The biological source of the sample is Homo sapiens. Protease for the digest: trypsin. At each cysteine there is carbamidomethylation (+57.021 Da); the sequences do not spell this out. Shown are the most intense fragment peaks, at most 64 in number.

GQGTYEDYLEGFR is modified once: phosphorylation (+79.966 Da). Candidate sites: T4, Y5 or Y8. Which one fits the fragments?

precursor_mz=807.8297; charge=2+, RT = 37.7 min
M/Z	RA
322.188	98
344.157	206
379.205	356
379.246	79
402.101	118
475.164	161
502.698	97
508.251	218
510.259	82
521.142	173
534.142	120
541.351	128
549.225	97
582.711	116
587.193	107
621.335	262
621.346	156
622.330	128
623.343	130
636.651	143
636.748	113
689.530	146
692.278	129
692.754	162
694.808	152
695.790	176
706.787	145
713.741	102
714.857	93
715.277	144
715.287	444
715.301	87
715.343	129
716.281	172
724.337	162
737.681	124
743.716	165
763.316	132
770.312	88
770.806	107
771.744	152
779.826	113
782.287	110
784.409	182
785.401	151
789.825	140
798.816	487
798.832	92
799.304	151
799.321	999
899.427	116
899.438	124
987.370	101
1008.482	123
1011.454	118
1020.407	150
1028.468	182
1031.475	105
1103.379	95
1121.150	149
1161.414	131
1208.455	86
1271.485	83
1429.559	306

The assignment to Y5 agrees with b4 at 344.157 and y9 at 1271.485, while the assignment to T4 does not. A fit to b5 at 587.193, y7 at 899.427 and y8 at 1028.468 is obtained with Y5 and not with Y8. The peptide is GQGTY[Phospho]EDYLEGFR; the site is Y5.

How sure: 99%
Peak identities: 799.321: precursor-NH3^2, 798.816: precursor-H2O^2, 715.287: y11^2, 379.205: y3, 1429.559: y11, 621.335: y5, 508.251: y4, 344.157: b4, 1028.468: y8, 1011.454: y8-NH3, 899.427: y7, 587.193: b5, 770.806: y12-NH3^2, 322.188: y2, 770.312: y12-H2O^2, 1271.485: y9